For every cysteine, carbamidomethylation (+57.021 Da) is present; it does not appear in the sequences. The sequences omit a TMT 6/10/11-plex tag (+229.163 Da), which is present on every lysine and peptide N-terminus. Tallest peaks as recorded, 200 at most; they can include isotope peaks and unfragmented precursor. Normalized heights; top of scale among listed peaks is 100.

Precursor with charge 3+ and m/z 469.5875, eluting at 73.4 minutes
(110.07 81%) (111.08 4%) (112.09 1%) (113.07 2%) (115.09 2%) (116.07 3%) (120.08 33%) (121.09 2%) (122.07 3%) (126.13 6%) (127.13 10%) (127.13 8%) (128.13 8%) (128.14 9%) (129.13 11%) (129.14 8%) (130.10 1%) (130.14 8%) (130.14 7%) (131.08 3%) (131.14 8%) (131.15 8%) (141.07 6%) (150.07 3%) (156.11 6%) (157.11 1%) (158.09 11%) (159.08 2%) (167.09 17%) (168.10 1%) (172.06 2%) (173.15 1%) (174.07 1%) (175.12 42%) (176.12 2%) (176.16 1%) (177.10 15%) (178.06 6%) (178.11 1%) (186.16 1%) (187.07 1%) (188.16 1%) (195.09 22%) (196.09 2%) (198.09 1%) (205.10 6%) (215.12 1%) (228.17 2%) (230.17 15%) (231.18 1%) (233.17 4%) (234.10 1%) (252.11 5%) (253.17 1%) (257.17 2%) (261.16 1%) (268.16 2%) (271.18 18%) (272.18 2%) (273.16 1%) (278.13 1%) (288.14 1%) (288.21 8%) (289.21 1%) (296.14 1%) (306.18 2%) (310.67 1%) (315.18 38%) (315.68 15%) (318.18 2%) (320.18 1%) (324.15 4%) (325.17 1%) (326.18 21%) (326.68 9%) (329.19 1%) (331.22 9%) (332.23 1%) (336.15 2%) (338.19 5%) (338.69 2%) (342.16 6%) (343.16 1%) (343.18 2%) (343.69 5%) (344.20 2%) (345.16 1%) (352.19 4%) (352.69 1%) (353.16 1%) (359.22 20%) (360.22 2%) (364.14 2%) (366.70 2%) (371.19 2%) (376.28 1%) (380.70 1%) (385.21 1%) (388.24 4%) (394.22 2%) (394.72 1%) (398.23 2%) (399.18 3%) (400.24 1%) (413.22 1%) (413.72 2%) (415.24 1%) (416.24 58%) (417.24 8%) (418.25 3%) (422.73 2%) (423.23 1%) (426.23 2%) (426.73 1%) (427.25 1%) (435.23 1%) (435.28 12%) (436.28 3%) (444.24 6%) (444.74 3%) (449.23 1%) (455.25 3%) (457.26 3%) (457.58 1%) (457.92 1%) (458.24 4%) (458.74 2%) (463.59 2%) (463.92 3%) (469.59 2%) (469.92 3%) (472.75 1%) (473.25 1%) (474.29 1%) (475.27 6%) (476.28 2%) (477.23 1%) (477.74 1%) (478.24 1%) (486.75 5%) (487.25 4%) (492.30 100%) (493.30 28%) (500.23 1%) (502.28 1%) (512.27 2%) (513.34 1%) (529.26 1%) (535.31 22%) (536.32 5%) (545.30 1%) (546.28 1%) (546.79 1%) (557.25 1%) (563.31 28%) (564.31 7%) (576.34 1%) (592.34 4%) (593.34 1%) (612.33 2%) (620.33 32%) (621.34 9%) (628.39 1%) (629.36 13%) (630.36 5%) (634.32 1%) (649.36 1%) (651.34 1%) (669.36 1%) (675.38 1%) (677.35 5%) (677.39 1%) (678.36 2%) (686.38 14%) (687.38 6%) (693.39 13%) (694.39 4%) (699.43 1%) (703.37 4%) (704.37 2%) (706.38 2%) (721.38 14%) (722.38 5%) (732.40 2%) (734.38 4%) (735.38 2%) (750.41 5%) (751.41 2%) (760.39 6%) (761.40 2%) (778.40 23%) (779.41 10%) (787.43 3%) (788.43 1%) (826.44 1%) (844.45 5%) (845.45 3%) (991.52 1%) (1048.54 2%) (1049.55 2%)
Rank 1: EGFGTGHGFLR
How sure: high
Modifications: only the fixed ones
Precursor error: +7.2 ppm
Bonds covered: 10 of 10
Protein match: Anaerobic ribonucleoside-triphosphate reductase (Dhaf_0351, B8G1P5)
Location: 189-199
Protein's organism: Desulfitobacterium hafniense
Peak annotations: Imm-H = 110.07, Imm-H iso1 = 111.08, Imm-R-NH3 = 112.09, Imm-F = 120.08, Imm-F iso1 = 121.09, reporter = 126.13, reporter = 127.13, reporter = 127.13, reporter = 128.13, reporter = 128.14, reporter = 129.13, reporter = 129.14, reporter = 130.14, reporter = 130.14, internal GT-CO = 131.08, reporter = 131.14, reporter = 131.15, internal GT-H2O = 141.07, y1-H2O+ = 157.11, y1-NH3+ = 158.09, internal GT = 159.08, internal GH-CO = 167.09, internal GH-CO iso1 = 168.10, y1+ = 175.12, y1+ iso1 = 176.12, internal GF-CO = 177.10, internal GF-CO iso1 = 178.11, internal GH = 195.09, internal GH iso1 = 196.09, internal GF = 205.10, cleaved tag = 230.17, cleaved tag iso1 = 231.18, internal FL-CO = 233.17, internal GHG = 252.11, internal FL = 261.16, y2-NH3+ = 271.18, y2-NH3+ iso1 = 272.18, internal TGH-H2O = 278.13, y2+ = 288.21, y2+ iso1 = 289.21, internal TGH = 296.14, y5++ = 315.18, y5++ iso1 = 315.68, internal GFL = 318.18, a1+ = 331.22, a1+ iso1 = 332.23, internal HGF = 342.16, internal HGF iso1 = 343.16, y6++ = 343.69, y6++ iso1 = 344.20, internal GTGH = 353.16, b1+ = 359.22, b1+ iso1 = 360.22, y7-H2O++ = 385.21, a2+ = 388.24, y7++ = 394.22, y7++ iso1 = 394.72, b2-H2O+ = 398.23, internal GHGF = 399.18, y8-H2O++ = 413.72, b2+ = 416.24, b2+ iso1 = 417.24, b2+ iso2 = 418.25, y8++ = 422.73, y8++ iso1 = 423.23, y3+ = 435.28, y3+ iso1 = 436.28, b7-H2O++ = 449.23, internal HGFL = 455.25, b7++ = 458.24, b7++ iso1 = 458.74, precursor-H2O+++ = 463.59, precursor-H2O+++ iso1 = 463.92, precursor+++ = 469.59, precursor+++ iso1 = 469.92, y4-H2O+ = 474.29, y4-NH3+ = 475.27, y4-NH3+ iso1 = 476.28, b8-H2O++ = 477.74, b8-H2O++ iso1 = 478.24, b8++ = 486.75, b8++ iso1 = 487.25, y4+ = 492.30, y4+ iso1 = 493.30, a3+ = 535.31, a3+ iso1 = 536.32, b3-H2O+ = 545.30, b3+ = 563.31, b3+ iso1 = 564.31, a4+ = 592.34, a4+ iso1 = 593.34, y5-NH3+ = 612.33, b4+ = 620.33, b4+ iso1 = 621.34, y5+ = 629.36, y5+ iso1 = 630.36, y6-NH3+ = 669.36, y6+ = 686.38, y6+ iso1 = 687.38, a5+ = 693.39, a5+ iso1 = 694.39, b5-H2O+ = 703.37, b5-H2O+ iso1 = 704.37, b5+ = 721.38, b5+ iso1 = 722.38, a6+ = 750.41, a6+ iso1 = 751.41, b6-H2O+ = 760.39, b6-H2O+ iso1 = 761.40, b6+ = 778.40, b6+ iso1 = 779.41, y7+ = 787.43, y7+ iso1 = 788.43, y8-H2O+ = 826.44, y8+ = 844.45, y8+ iso1 = 845.45, y9+ = 991.52, y10+ = 1048.54, y10+ iso1 = 1049.55

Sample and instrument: The analysed material came from Desulfitobacterium hafniense DCB-2. The sample: strain: DCB-2; material: cells; extract: OFF-Gel peptide fraction; fraction: 10. Digested with trypsin. The peptide ions were fragmented by HCD; the mass spectrometer was Orbitrap Fusion Lumos.